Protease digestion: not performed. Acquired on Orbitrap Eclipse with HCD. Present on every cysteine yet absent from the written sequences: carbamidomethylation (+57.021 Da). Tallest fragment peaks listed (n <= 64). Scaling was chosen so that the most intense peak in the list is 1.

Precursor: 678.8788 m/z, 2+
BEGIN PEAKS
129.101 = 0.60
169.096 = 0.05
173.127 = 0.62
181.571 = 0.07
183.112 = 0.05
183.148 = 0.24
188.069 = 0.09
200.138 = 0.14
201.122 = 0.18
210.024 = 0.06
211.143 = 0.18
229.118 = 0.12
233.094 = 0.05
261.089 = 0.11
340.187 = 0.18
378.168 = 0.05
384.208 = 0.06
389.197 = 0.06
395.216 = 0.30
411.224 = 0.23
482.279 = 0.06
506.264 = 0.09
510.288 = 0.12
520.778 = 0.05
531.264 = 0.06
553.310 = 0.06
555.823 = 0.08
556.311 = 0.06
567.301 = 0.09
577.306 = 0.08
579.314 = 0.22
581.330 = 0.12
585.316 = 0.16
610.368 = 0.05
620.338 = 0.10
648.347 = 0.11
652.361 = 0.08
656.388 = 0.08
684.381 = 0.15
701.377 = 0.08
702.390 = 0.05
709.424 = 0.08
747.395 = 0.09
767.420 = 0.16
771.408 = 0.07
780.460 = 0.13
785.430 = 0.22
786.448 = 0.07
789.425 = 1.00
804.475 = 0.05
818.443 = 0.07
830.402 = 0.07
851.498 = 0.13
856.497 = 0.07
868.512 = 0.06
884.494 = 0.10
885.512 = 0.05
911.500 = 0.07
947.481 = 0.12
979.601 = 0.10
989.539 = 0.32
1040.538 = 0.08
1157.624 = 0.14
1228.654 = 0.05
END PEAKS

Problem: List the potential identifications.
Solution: KAPLEAVAAKMEV, probability 99%

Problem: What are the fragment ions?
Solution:
411.224,APLE internal
579.314,y11(2+)
340.187,PLE internal
1157.624,y11
200.138,b2
780.460,b8
851.498,b9
581.330,PLEAVA internal
947.481,y9
510.288,PLEAV internal
229.118,y2-H2O
648.347,y6
620.338,b12(2+)
979.601,b10
506.264,y4
747.395,y7
577.306,y5
555.823,b11(2+)
709.424,b7
818.443,y8
1228.654,y12
183.112,b2-NH3
378.168,y3

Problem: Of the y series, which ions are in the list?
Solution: y3, y4, y5, y6, y7, y8, y9, y11 and y12.

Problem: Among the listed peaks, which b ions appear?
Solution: b2, b7, b8, b9, b10, b11 and b12.